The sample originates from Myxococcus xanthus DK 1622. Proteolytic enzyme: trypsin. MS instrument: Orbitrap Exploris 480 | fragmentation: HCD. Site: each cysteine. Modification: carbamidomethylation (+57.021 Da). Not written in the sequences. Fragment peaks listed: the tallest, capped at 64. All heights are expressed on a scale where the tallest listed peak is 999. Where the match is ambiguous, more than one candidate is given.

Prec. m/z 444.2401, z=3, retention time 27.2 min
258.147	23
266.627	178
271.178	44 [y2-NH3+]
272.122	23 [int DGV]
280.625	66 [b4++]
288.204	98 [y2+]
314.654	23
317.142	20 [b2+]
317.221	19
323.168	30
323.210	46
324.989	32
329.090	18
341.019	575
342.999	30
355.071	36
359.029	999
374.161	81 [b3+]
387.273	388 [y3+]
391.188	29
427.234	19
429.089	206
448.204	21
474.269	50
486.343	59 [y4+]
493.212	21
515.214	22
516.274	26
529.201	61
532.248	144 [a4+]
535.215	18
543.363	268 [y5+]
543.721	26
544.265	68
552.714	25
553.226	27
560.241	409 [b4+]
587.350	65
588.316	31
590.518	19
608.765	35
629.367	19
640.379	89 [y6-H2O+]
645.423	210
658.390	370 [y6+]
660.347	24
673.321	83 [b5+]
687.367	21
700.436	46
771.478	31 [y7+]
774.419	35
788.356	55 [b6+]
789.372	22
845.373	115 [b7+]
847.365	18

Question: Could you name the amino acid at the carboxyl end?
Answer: R = arginine.

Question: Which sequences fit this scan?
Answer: RCGWLDGVVLR, 99%